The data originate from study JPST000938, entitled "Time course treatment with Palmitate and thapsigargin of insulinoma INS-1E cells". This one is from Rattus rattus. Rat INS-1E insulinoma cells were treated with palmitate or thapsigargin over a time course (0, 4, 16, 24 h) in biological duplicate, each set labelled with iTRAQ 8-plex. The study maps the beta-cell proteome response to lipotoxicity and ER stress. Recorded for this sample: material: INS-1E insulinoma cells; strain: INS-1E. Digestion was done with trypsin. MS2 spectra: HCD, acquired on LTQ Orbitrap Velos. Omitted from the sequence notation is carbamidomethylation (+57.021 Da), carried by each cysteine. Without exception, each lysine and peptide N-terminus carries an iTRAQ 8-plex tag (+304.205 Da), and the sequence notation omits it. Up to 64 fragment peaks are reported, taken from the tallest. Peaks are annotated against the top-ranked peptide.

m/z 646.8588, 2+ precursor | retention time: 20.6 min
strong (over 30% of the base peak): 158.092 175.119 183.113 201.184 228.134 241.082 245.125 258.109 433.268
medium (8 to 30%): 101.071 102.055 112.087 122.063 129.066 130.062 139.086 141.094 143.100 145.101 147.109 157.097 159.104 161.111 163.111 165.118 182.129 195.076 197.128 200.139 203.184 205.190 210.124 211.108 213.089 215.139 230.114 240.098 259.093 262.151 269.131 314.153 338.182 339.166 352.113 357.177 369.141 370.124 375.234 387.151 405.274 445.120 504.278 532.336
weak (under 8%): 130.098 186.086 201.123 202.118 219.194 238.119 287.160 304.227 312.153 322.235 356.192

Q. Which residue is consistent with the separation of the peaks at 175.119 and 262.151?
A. The residue matching the gap of 87.032 is serine (S), residue mass 87.032.

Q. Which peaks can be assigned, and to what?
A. y1 175.119, b1 433.268, y1-NH3 158.092, y2-NH3 245.125, imm Q 101.071, QEE-H2O internal 369.141, VQE-H2O internal 339.166, imm E 102.055, QEE internal 387.151, y2 262.151, imm R-NH3 112.087, y3 375.234, y4 504.278, b2 532.336, VQE internal 357.177, a1 405.274

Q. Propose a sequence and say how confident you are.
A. QVQEEISR 99%